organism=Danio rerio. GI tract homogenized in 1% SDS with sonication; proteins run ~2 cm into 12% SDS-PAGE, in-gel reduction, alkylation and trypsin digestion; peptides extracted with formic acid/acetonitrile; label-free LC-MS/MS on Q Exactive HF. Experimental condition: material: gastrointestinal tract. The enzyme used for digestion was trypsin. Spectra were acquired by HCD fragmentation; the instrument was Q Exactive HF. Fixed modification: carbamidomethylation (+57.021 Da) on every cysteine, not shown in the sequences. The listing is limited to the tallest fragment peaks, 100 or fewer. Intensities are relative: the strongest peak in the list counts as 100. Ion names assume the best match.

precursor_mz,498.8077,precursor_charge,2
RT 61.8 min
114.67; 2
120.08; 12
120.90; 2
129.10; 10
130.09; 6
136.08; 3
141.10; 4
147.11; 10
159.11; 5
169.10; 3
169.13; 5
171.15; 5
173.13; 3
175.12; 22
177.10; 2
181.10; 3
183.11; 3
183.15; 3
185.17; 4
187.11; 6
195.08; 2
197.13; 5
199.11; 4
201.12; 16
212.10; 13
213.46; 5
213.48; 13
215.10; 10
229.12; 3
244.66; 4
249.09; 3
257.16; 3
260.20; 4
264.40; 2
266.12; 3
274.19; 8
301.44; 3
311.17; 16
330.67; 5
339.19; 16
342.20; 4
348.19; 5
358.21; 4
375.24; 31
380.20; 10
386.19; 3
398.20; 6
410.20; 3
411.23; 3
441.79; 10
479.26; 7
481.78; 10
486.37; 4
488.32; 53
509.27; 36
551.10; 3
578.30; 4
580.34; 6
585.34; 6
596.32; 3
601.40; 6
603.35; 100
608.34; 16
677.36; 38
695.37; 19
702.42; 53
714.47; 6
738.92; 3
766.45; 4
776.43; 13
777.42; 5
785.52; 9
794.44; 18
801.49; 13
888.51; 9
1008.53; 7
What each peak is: 147.11 = y1 +K, 260.20 = y2 +I, 486.37 = y4 +LL, 601.40 = y5 +D, 714.47 = y6 +L, 785.52 = y7 +A, 441.79 = y8++ +P, 212.10 = b2 +NP, 129.10 = y1-H2O, 130.09 = y1-NH3, 195.08 = b2-NH3, 266.12 = b3-NH3
Sequences that fit: {"NPALDLLIK": 0.90}
Chemical formula: C46H81N11O13
Monoisotopic mass: 995.6015 Da
Mass error: -0.7 ppm
Explained intensity: 11%
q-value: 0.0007
Protein: DNA-dependent protein kinase catalytic subunit (prkdc, E7F4J7)
Position in protein: 140-148